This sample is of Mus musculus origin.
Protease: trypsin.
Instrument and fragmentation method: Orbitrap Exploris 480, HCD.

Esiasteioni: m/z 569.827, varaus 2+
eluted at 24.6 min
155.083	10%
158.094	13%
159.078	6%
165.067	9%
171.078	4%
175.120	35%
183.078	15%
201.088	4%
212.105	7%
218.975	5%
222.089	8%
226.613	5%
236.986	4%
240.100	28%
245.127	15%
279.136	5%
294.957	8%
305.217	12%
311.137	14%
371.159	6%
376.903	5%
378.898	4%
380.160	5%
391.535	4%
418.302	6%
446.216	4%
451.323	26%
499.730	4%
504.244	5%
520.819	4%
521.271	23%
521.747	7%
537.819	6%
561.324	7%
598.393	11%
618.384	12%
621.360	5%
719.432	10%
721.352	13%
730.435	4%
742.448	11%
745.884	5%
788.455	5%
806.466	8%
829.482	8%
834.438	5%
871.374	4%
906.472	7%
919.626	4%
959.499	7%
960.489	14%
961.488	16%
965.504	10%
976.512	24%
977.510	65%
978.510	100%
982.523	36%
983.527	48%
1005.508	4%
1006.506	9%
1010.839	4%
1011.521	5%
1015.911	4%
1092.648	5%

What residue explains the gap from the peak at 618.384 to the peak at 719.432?
A gap of 101.048 fits threonine (T), residue mass 101.048.

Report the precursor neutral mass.
The m/z less the proton mass (1.00728), all multiplied by 2, is 1137.639 Da.

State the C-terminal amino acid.
Arginine (R).

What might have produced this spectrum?
(tmtpro)-LAETSASR
Est. probability: 95%

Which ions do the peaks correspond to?
158.09 y(1)-NH3; 175.12 y(1); 245.13 y(2)-NH3; 305.22 intact tag; 418.30 b(1); 504.24 y(5)-NH3; 521.27 y(5); 618.38 b(3); 719.43 b(4); 721.35 y(7); 788.46 b(5)-H2O; 806.47 b(5)

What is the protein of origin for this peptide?
MNTK1 (Kcnk12, Q76M80), residues 423 to 430.